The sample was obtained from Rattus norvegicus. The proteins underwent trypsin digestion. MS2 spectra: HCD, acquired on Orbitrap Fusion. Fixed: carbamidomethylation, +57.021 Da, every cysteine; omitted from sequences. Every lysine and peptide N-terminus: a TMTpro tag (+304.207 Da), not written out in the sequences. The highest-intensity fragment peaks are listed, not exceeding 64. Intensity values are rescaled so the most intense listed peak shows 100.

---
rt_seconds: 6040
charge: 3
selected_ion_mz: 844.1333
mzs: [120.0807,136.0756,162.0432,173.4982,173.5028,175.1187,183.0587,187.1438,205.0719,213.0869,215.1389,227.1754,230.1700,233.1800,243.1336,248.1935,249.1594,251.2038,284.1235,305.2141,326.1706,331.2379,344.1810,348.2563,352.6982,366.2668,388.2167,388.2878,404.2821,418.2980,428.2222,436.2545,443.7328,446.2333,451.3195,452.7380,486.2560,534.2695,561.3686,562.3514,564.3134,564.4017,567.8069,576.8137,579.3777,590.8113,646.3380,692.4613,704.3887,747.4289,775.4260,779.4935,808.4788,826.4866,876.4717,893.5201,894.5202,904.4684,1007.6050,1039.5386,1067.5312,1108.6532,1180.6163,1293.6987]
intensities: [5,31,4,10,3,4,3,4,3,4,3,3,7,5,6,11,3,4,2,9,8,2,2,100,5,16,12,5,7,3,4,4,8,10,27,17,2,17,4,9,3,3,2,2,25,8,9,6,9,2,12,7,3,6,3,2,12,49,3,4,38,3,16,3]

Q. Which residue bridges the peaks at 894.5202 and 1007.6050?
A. Taking the difference yields 113.0848, in agreement with leucine or isoleucine (L/I), residue mass 113.0841.

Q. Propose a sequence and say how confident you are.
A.
1) VENGAEYILETIDSLQK - 99%

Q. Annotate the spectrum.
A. {"136.0756": "immonium Y", "187.1438": "int(TI-CO)", "215.1389": "int(TI)", "227.1754": "int(IL)", "243.1336": "int(LE)", "305.2141": "tag ion", "326.1706": "int(LET-H2O)", "344.1810": "int(LET)", "404.2821": "b1", "451.3195": "y1", "561.3686": "y2-H2O", "562.3514": "y2-NH3", "579.3777": "y2", "692.4613": "y3", "704.3887": "b4", "747.4289": "a5", "775.4260": "b5", "779.4935": "y4", "876.4717": "a6", "894.5202": "y5", "904.4684": "b6", "1007.6050": "y6", "1039.5386": "a7", "1067.5312": "b7", "1108.6532": "y7", "1180.6163": "b8", "1293.6987": "b9"}

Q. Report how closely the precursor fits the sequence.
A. Theoretical m/z 844.1347; mass error -1.7 ppm.

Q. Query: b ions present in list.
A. b1, b4, b5, b6, b7, b8 and b9.

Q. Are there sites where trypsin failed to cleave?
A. No missed sites.